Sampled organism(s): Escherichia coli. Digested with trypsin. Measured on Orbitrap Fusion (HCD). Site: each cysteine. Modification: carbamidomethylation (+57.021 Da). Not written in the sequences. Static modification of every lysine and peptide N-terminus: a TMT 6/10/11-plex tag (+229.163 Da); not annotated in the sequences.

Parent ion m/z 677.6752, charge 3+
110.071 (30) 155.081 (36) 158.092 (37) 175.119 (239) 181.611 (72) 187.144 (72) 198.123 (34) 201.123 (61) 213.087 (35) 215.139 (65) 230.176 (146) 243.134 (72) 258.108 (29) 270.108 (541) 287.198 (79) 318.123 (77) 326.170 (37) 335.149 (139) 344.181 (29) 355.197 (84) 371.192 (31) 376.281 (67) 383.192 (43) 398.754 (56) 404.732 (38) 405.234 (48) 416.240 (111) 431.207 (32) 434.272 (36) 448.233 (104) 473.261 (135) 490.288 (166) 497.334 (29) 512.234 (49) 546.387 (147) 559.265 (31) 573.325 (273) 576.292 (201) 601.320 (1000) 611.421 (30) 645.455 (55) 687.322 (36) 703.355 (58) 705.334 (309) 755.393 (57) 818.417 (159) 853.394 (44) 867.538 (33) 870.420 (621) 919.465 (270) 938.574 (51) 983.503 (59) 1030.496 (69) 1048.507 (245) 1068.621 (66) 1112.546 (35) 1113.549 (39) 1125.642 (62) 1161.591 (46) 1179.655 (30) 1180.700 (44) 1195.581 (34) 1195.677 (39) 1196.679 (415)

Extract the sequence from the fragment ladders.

Precursor m/z 677.6752, charge 3+, neutral mass 2030.004 Da.

y series, read from the C-terminus, beginning at water plus a proton (19.018):
y1 175.119: +156.101 = R
y2 335.149: +160.030 = C(+57.02)
y3 448.233: +113.084 = L/I
y4 576.292: +128.059 = Q
y5 705.334: +129.042 = E
y6 818.417: +113.083 = L/I
y7 919.465: +101.048 = T
y8 1048.507: +129.042 = E
y9 1161.591: +113.084 = L/I
Remaining mass between the last y ion and MH+: 869.42 = unidentified residues

b-ion series, N-terminus onward, starting at 1.007 (a proton):
b 601.320: +600.313 = unidentified residues
b 755.393: +154.073 = a gap consistent with G + P
b 870.420: +115.027 = D
b 983.503: +113.083 = L/I
b 1112.546: +129.043 = E

Result: {600.313}{154.073}DLETLEQLCR, incomplete where a mass is shown. L = Leu or Ile.

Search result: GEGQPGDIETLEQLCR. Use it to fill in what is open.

Gap 600.313 -> (tmt)-GEGQ (600.307)
Gap 154.073 -> PG (154.074)
The whole peptide comes to 2029.994 Da, against 2030.004 measured.

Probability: 99%
Peak annotations:
* 601.32 = b4
* 870.42 = b7
* 270.11 = internal-PGD
* 705.33 = y5
* 919.47 = y7
* 1048.51 = y8
* 175.12 = y1
* 576.29 = y4
* 818.42 = y6
* 335.15 = y2
* 448.23 = y3
* 318.12 = y2-NH3
* 187.14 = internal-TL-CO
* 243.13 = internal-IE
* 1030.50 = y8-H2O
* 215.14 = internal-TL
* 983.50 = b8
* 755.39 = b6
* 512.23 = internal-PGDIE
* 1161.59 = y9
* 853.39 = b7-NH3
* 383.19 = internal-PGDI
* 1113.55 = b9 13C
* 326.17 = internal-IET-H2O
* 158.09 = y1-NH3
* 155.08 = internal-PG
* 687.32 = y5-H2O
* 1112.55 = b9
* 1195.58 = b10-H2O
* 431.21 = y3-NH3
* 371.19 = internal-LEQ
* 559.27 = y4-NH3
* 344.18 = internal-IET
* 258.11 = internal-EQ